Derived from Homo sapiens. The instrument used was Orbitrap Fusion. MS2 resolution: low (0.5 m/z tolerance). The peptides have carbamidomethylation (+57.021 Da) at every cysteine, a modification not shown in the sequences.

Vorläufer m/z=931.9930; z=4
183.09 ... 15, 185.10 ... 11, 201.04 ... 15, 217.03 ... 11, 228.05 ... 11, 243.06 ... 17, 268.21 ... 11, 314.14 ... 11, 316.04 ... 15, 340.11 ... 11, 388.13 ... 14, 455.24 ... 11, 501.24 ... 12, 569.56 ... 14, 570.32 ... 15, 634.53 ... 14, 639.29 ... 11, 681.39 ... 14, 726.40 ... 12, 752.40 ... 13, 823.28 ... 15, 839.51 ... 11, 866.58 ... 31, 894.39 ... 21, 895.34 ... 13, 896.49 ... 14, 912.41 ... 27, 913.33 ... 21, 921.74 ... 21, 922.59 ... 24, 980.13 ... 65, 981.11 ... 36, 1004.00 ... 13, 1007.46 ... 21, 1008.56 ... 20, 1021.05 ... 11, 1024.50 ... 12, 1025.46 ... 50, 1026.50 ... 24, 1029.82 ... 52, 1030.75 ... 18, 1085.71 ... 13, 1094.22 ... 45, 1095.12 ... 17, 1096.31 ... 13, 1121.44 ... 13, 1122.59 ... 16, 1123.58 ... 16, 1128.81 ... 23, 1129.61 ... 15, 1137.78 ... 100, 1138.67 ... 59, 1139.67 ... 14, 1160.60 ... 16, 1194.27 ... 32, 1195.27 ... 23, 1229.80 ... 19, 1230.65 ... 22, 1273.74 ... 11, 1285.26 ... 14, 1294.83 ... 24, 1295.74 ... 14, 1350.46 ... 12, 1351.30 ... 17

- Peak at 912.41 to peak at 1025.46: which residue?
  A gap of 113.05 fits leucine or isoleucine (L/I), residue mass 113.08.

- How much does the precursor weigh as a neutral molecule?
  In daltons, 3723.943, from (m/z − 1.00728) × 4.

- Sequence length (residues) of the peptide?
  33 residues in total.

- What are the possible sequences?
  EGSPLEDLALLEALSEVVQNTENLK(+8)DEVYHILK(+8), high

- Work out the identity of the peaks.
  y2 268.21; y5 681.39; y7^2+ 455.24; y8 1024.50; y9 1160.60; y10 1273.74; y14^2+ 866.58; y16^2+ 980.13; y17^2+ 1029.82; y18^2+ 1094.22; y19^2+ 1137.78; y20^2+ 1194.27; y21^2+ 1229.80; b9 912.41; b10 1025.46; y4-NH3 501.24; b8-H2O 823.28; b9-H2O 894.39; b10-H2O or y8-NH3 1007.46; b9-H2O 13C 895.34; b10 13C 1026.50

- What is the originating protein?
  Elongator complex protein 1 (ELP1, O95163), residues 1209 to 1241.

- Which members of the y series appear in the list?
  y2, y5, y7, y8, y9, y10, y14, y16, y17, y18, y19, y20 and y21.

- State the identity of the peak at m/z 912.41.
  m/z 912.41 is labelled b9, which refers to the first 9 residues (EGSPLEDLA), charge 1+.